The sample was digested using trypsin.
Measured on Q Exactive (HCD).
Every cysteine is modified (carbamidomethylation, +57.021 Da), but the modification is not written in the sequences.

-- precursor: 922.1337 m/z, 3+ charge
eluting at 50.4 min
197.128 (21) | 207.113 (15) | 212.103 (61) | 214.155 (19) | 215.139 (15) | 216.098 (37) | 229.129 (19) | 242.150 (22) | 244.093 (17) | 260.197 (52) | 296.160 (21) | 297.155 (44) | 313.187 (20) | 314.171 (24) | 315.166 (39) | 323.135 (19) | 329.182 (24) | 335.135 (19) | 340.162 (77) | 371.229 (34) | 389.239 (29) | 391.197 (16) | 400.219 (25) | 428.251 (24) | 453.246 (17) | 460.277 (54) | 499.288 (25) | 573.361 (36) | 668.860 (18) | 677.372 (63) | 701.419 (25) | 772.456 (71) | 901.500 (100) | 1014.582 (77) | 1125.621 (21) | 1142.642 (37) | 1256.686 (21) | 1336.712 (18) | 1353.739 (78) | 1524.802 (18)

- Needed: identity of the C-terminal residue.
  K (lysine).

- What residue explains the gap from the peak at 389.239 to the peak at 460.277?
  The gap equals 71.038 and corresponds to alanine (A), which has a residue mass of 71.037.

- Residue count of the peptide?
  It has 25 residues.

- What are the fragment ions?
  y8 at 901.500 | y12 at 1353.739 | int. PNQ at 340.162 | y9 at 1014.582 | y7 at 772.456 | y12++ at 677.372 | int. NP at 212.103 | y4 at 460.277 | y2 at 260.197 | b3-H2O at 297.155 | b3 at 315.166 | y10 at 1142.642 | int. SQ at 216.098 | y5 at 573.361 | y3-H2O at 371.229 | y3 at 389.239 | b5 at 499.288 | int. SQLA at 400.219 | y6 at 701.419 | b4 at 428.251 | int. LEA at 314.171 | int. SQL at 329.182 | int. QL at 242.150 | y11 at 1256.686 | y10-NH3 at 1125.621 | int. LEA-H2O at 296.160 | int. QLA at 313.187 | int. YGN at 335.135 | int. QL-CO at 214.155 | y12-NH3++ at 668.860 | y12-NH3 at 1336.712 | y14 at 1524.802 | int. NE at 244.093 | int. PNQL at 453.246

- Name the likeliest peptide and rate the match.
  VSQLASNETFYGNPNQLEAQLAELK
Confidence: near certain, 99%

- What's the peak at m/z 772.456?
  The peak at m/z 772.456 belongs to y7, i.e. the last 7 residues (AQLAELK), charge 1+.